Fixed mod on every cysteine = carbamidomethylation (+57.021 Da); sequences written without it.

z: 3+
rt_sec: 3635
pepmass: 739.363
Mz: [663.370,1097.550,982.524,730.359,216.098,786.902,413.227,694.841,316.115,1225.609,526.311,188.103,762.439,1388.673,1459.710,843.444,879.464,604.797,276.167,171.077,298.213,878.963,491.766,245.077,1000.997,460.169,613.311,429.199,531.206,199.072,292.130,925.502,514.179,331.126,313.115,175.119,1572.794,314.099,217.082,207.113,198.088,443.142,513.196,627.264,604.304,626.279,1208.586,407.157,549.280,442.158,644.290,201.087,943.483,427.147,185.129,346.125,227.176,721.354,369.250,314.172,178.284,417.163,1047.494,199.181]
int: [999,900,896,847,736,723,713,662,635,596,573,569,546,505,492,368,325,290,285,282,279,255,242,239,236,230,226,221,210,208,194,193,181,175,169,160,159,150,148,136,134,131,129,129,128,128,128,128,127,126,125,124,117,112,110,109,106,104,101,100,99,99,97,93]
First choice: DTNEALLAYQNGYVHLHTR selected as M+1
ID confidence: tentative
Alternative assignments: NTDEALLAYQNGYVHLHTR selected as M+1 (tentative)
More than one sequence is compatible with the scan.
Neutral mass: 2215.067 Da (M+1 peak)
Matched peaks, assuming the first:
| m/z | ion |
|---|---|
| 175.119 | y1+ |
| 199.072 | b2-H2O+ |
| 217.082 | b2+ |
| 276.167 | y2+ |
| 298.213 | internal-ALL |
| 313.115 | b3-H2O+ |
| 314.099 | b3-NH3+ |
| 314.172 | internal-EAL |
| 331.126 | b3+ |
| 369.250 | internal-ALLA |
| 413.227 | y3+ |
| 442.158 | b4-H2O+ |
| 443.142 | b4-NH3+ |
| 460.169 | b4+ |
| 491.766 | y8++ |
| 513.196 | b5-H2O+ |
| 514.179 | b5-NH3+ |
| 526.311 | y4+ |
| 531.206 | b5+ |
| 604.304 | y10-NH3++ |
| 626.279 | b6-H2O+ |
| 627.264 | b6-NH3+ |
| 644.290 | b6+ |
| 663.370 | y5+ |
| 721.354 | y12-NH3++ |
| 762.439 | y6+ |
| 925.502 | y7+ |
| 982.524 | y8+ |

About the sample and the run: Sample conditions: organism: Bacillus subtilis; material: purified RNA polymerase complex; genotype: RNAP from helD and rpoE (delta) deletion strain; treatment: HelD added; extract: unfractionated digest (10%). Enzyme used for proteolysis: trypsin. Data were collected on Orbitrap Fusion Lumos.